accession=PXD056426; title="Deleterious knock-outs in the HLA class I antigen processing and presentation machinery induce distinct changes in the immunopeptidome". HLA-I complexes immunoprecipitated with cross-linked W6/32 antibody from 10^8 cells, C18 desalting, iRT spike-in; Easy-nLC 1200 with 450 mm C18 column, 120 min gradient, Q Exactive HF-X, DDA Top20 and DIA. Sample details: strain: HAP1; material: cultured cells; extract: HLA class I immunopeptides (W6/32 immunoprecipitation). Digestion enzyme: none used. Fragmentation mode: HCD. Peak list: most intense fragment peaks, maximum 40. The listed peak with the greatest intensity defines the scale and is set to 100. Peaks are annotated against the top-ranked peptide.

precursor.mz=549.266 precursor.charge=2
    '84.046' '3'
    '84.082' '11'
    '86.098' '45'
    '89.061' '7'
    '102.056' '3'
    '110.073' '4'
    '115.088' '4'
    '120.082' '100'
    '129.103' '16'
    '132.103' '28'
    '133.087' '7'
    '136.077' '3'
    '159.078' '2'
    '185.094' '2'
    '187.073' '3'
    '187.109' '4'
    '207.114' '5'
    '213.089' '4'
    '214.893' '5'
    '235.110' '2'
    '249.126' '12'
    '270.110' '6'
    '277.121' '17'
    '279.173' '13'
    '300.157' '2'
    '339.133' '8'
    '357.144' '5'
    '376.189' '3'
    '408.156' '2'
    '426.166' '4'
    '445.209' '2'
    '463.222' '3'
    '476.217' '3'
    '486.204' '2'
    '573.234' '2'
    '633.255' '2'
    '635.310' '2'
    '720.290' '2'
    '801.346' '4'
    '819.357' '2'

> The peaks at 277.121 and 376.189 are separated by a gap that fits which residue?
Gap of 99.068 observed, consistent with residue mass 99.068 for valine (V).

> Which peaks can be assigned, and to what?
84.046 [immonium E-H2O] | 86.098 [immonium L/I] | 102.056 [immonium E] | 120.082 [immonium F] | 132.103 [y1] | 185.094 [int. SP] | 187.109 [int. VS] | 207.114 [int. SF-CO] | 213.089 [int. PD] | 235.110 [int. SF] | 249.126 [a2] | 270.110 [int. PDG] | 277.121 [b2] | 279.173 [y2] | 357.144 [int. SPDG] | 376.189 [b3] | 445.209 [b4-H2O] | 463.222 [b4] | 635.310 [y6] | 801.346 [b8-H2O] | 819.357 [b8]

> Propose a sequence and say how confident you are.
FEVSPDGSFL
Posterior probability: 0.99

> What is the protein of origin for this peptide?
U3 small nucleolar RNA-associated protein 18 homolog (UTP18, Q9Y5J1), residues 347 to 356.

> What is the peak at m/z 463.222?
m/z: 463.222 | Ion: b4 | Description: the first 4 residues (FEVS), charge 1+

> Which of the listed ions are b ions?
b2, b3, b4 and b8.

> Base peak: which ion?
That peak, m/z 120.082, is immonium F: the immonium ion of phenylalanine.